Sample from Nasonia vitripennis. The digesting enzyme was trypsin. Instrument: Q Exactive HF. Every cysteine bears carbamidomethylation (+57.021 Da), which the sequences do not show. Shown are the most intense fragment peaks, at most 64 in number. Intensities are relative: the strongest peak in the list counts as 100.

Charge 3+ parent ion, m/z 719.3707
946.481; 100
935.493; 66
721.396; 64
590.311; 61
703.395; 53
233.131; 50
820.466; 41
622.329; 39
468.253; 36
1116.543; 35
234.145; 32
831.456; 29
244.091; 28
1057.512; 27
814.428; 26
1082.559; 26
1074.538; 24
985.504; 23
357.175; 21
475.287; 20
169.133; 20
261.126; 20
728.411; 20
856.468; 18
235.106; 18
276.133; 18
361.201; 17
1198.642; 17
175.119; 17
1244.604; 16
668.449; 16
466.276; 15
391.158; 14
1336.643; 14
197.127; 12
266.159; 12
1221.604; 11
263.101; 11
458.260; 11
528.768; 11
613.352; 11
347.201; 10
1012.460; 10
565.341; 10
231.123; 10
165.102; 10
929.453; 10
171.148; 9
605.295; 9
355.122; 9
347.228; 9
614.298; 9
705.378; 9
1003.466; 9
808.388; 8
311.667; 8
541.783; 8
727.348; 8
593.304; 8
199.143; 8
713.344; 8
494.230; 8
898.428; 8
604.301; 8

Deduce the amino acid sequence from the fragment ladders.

Neutral mass 2155.090 Da (precursor m/z 719.3707, 3+).

y series from the C-terminal end, starting value H2O + H+ (19.018):
y2 234.145: +215.127 = a gap that could be K + S
y3 347.228: +113.083 = L/I
y4 475.287: +128.059 = Q
y5 590.311: +115.024 = D
y6 703.395: +113.084 = L/I
y7 831.456: +128.061 = Q
y8 946.481: +115.025 = D
y9 1074.538: +128.057 = Q
y10 1221.604: +147.066 = F
y11 1336.643: +115.039 = D
Gap between the last y ion and the whole peptide (MH+): 819.45 = an open gap

Reading from the N-terminal end, the b series starts at a proton (1.007):
b2 266.159: +265.152 = a gap that could be H + K
b? 622.329: +356.170 = an open gap
b? 721.396: +99.067 = V
b? 820.466: +99.070 = V
b? 935.493: +115.027 = D
b? 1082.559: +147.066 = F

Putting the steps together: [265.152 Da][356.170 Da]VVDFQDQLDQL[215.127 Da]. This is not a full sequence. Mass does not tell L from I, so L stands for either.

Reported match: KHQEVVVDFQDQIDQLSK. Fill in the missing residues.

265.152 Da is KH, whose residues add up to 265.154.
356.170 Da is QEV, whose residues add up to 356.170.
215.127 Da is SK, whose residues add up to 215.127.
The peptide's calculated mass is 2155.091 Da.

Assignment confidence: 99%
Assigned peaks:
y8: 946.481
b8: 935.493
b6: 721.396
y5: 590.311
y6: 703.395
b7: 820.466
b5: 622.329
b8^2: 468.253
y2: 234.145
y7: 831.456
int(QD): 244.091
y9-NH3: 1057.512
y7-NH3: 814.428
b9: 1082.559
y9: 1074.538
int(QEV): 357.175
y4: 475.287
int(DF-CO): 235.106
int(FQ): 276.133
b6^2: 361.201
int(DFQ): 391.158
y11: 1336.643
b2: 266.159
y10: 1221.604
int(DF): 263.101
y4-NH3: 458.260
y9-H2O^2: 528.768
y8-NH3: 929.453
int(VV-CO): 171.148
b5-NH3: 605.295
y3: 347.228
b5^2: 311.667
b9^2: 541.783
b12^2: 727.348
int(VV): 199.143
int(HQEV): 494.230